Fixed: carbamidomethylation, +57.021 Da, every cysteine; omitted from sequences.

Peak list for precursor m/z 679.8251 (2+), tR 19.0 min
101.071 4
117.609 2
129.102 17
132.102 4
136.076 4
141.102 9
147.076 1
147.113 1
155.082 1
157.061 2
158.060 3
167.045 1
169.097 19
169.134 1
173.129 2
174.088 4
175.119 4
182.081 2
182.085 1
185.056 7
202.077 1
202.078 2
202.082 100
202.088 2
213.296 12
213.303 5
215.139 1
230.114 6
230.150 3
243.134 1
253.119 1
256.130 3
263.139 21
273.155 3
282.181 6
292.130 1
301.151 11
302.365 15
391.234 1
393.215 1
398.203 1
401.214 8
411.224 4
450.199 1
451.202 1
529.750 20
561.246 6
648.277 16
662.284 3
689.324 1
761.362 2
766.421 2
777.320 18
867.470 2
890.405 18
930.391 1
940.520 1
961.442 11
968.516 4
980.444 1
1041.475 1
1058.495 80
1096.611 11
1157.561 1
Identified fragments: 175.119 -> y1, 401.214 -> y3, 561.246 -> y4, 648.277 -> y5, 777.320 -> y6, 890.405 -> y7, 961.442 -> y8, 1058.495 -> y9, 529.750 -> y9(2+), 1157.561 -> y10, 202.082 -> b2, 301.151 -> b3, 398.203 -> b4, 1041.475 -> y9-NH3, 185.056 -> b2-NH3, 174.088 -> a2, 273.155 -> a3, 141.102 -> int(PA-CO), 169.097 -> int(PA), 215.139 -> int(LE-CO), 243.134 -> int(LE), 282.181 -> int(PAL), 411.224 -> int(PALE)
Possible identities:
1. SNVPALESCPQ(deam)R 98%
Mods: deamidation on Q11; Intensity explained: 70%; Bond coverage: 9 of 11; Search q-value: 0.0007; Protein: Small ribosomal subunit protein uS12 (rpsL, Q5ZYP8); Position in protein: 19-30; Species: Legionella pneumophila; Measured neutral mass: 1357.636 Da; Order taken from the database: S1-N2, P10-Q11

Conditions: Species of origin: Legionella pneumophila. The peptides come from proteins digested with trypsin. These are HCD spectra acquired on Q Exactive.